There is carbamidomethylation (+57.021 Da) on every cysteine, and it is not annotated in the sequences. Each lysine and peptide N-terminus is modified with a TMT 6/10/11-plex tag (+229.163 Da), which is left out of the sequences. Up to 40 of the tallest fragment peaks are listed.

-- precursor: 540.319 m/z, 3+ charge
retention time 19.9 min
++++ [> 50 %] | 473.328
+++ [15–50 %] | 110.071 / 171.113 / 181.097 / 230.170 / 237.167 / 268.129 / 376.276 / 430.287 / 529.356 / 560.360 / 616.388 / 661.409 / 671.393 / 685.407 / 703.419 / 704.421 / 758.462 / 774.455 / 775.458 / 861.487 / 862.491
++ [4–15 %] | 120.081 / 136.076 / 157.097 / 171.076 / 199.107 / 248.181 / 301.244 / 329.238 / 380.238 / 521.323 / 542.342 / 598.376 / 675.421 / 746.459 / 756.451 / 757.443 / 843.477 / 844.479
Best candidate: VTVSSASPTSPK, probability 99%
Modified residues: only the fixed ones
Chemical formula: C65[13C]8H125N15[15N]2O23
Precursor neutral mass: 1617.935 Da
Specificity: one end was not made by the enzyme
Order taken from the database: none
Assignments:
171.113,internal-PT-CO
181.097,internal-PT-H2O
199.107,internal-PT
230.170,cleaved tag
237.167,y2 2+
301.244,a1
329.238,b1
376.276,y1
430.287,b2
473.328,y2
529.356,b3
560.360,y3
598.376,b4-H2O
616.388,b4
661.409,y4
675.421,a5
685.407,b5-H2O
703.419,b5
746.459,a6
756.451,b6-H2O
758.462,y5
774.455,b6
843.477,b7-H2O
861.487,b7

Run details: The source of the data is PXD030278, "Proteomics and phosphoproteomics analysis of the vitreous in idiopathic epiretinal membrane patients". Origin (species): Homo sapiens. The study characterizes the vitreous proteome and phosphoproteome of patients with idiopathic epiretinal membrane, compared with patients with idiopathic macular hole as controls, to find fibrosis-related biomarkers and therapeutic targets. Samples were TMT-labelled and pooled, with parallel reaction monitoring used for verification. Conditions of this sample: material: vitreous humor. Proteolysis: trypsin. Acquired on Orbitrap Exploris 480 with HCD.